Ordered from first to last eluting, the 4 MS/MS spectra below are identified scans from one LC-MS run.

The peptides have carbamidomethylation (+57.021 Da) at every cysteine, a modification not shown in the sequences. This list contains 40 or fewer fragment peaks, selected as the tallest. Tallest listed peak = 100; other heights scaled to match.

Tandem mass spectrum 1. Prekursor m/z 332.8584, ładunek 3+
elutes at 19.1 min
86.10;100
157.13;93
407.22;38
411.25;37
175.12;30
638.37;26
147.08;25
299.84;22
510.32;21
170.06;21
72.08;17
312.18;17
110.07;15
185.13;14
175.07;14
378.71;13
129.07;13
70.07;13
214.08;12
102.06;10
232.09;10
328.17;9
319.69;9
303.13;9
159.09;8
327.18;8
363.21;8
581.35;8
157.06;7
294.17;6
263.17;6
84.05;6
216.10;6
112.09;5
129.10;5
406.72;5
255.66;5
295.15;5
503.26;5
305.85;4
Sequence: AISSGAVVHR - very strong
PTMs: none
Intensity explained: 76%
Residues whose order the peaks leave open: A1-I2
Ion assignments: 175.12 y1, 312.18 y2, 411.25 y3, 510.32 y4, 255.66 y4(2+), 581.35 y5, 638.37 y6, 319.69 y6(2+), 363.21 y7(2+), 406.72 y8(2+), 185.13 b2, 294.17 y2-H2O, 295.15 y2-NH3, 157.13 a2, 327.18 p-NH3(3+), 129.07 internal GA, 147.08 internal SS-CO, 157.06 internal SS-H2O, 175.07 internal SS, 214.08 internal SSG-H2O, 216.10 internal SGA, 232.09 internal SSG, 303.13 internal SSGA, 72.08 immonium V, 86.10 immonium L/I, 110.07 immonium H, 112.09 immonium R-NH3

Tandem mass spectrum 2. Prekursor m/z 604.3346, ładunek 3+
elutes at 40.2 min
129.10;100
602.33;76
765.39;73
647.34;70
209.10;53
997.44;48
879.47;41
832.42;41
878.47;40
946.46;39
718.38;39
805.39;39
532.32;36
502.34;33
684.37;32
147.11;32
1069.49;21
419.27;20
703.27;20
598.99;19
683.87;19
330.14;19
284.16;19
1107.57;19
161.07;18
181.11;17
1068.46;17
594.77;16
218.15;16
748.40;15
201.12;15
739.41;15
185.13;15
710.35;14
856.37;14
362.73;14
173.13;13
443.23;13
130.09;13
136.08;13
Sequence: GMKKPPLLNNADSVQAK - very strong
PTMs: none
Intensity explained: 38%
Residues whose order the peaks leave open: G1-L8, V14-Q15
Ion assignments: 147.11 y1, 218.15 y2, 532.32 y5, 647.34 y6, 718.38 y7, 832.42 y8, 946.46 y9, 683.87 b13(2+), 129.10 y1-H2O, 130.09 y1-NH3, 201.12 y2-NH3, 739.41 y14-NH3(2+), 161.07 a2

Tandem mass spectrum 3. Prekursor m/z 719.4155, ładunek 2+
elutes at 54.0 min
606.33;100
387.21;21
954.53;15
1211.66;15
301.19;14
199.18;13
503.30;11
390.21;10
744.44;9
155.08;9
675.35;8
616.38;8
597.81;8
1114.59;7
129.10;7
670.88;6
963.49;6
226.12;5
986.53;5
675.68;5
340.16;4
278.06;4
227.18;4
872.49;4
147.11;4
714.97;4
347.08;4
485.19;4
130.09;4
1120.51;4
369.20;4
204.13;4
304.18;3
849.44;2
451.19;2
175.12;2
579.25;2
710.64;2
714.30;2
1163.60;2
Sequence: IIPGANQQIITNR - very strong
PTMs: none
Intensity explained: 62%
Residues whose order the peaks leave open: G4-A5, T11-N12
Ion assignments: 175.12 y1, 390.21 y3, 503.30 y4, 616.38 y5, 744.44 y6, 872.49 y7, 986.53 y8, 1114.59 y10, 1211.66 y11, 606.33 y11(2+), 227.18 b2, 597.81 y11-NH3(2+), 199.18 a2, 155.08 internal PG, 226.12 internal PGA, 340.16 internal PGAN

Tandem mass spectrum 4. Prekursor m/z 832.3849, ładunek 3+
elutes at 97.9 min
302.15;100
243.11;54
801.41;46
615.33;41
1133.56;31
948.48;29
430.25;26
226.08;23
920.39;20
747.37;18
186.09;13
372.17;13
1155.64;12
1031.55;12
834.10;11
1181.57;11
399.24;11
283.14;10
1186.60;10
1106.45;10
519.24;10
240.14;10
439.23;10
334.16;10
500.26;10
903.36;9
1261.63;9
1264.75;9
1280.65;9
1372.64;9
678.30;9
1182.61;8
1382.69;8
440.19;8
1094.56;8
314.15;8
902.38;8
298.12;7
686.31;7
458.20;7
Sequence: NQSQGYNQWQQGQFWGQKPW - very strong
PTMs: none
Intensity explained: 74%
Residues whose order the peaks leave open: N1-Q2, S3-Q4, G5-Y6, N7-Q8, G12-Q13, G16-Q17, P19-W20
Ion assignments: 302.15 y2, 430.25 y3, 615.33 y5, 801.41 y6, 948.48 y7, 1133.56 y9, 1261.63 y10, 243.11 b2, 458.20 b4, 678.30 b6, 920.39 b8, 1106.45 b9, 1372.64 y11-NH3, 226.08 b2-NH3, 440.19 b4-H2O, 902.38 b8-H2O, 903.36 b8-NH3, 186.09 internal QG, 314.15 internal QQG, 334.16 internal FW, 372.17 internal WGQ, 500.26 internal WGQK, 519.24 internal GQFW

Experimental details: The sample comes from Homo sapiens. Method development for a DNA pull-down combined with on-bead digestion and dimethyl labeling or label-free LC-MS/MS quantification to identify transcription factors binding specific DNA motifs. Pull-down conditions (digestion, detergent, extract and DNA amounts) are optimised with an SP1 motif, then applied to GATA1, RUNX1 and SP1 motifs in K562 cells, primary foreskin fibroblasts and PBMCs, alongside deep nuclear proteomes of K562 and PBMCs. Sample conditions: treatment: SP1 motif DNA; method: label-free; reduction/alkylation: TCEP and MMTS. Fragmented using HCD.